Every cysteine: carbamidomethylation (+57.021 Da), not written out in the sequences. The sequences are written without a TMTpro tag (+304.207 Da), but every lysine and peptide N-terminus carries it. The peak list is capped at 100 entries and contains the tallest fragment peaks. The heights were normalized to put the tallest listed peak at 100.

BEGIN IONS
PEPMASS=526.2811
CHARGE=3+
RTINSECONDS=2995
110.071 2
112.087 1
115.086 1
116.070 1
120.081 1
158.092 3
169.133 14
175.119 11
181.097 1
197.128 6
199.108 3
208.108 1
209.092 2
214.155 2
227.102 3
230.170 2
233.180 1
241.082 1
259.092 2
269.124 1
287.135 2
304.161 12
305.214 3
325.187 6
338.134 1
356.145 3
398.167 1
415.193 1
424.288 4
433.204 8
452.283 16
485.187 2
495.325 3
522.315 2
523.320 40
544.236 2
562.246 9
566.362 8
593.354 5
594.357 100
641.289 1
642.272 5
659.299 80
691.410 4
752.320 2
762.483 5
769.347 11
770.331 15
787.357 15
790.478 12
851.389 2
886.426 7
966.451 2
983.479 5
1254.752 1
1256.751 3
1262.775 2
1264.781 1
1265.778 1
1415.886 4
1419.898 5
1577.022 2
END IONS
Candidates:
1. FAAPVQPEEER 99%
PTMs: only the fixed ones | Chemical formula: C64[13C]7H110N16[15N]2O22 | Explained intensity: 90% | Bonds covered: 10 of 10 | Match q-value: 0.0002 | Protein match: Microtubule-associated protein 2 (Map2, P15146)
Peak labels: 112.087 = imm R-NH3, 120.081 = imm F, 158.092 = y1-NH3, 169.133 = int(PV-CO), 175.119 = y1, 197.128 = int(PV), 199.108 = int(PE-CO), 209.092 = int(PE-H2O), 227.102 = int(PE), 241.082 = int(EE-H2O), 259.092 = int(EE), 287.135 = y2-NH3, 304.161 = y2, 305.214 = tag ion, 325.187 = int(PVQ), 338.134 = int(PEE-H2O), 356.145 = int(PEE), 415.193 = y3-H2O, 424.288 = a1, 433.204 = y3, 452.283 = b1, 485.187 = int(PEEE), 495.325 = a2, 523.320 = b2, 544.236 = y4-H2O, 562.246 = y4, 566.362 = a3, 594.357 = b3, 641.289 = y5-H2O, 642.272 = y5-NH3, 659.299 = y5, 691.410 = b4, 762.483 = a5, 769.347 = y6-H2O, 770.331 = y6-NH3, 787.357 = y6, 790.478 = b5, 886.426 = y7, 966.451 = y8-NH3, 983.479 = y8

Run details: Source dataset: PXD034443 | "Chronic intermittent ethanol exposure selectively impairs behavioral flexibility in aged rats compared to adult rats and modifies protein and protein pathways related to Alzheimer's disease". Source organism: Rattus norvegicus. Sample conditions: material: hippocampus; time: aged (70 weeks old at start); tmt mix: ethanol gavage and water gavage rats; fraction: 20. The enzyme used for digestion was trypsin. Spectra were acquired on Q Exactive HF.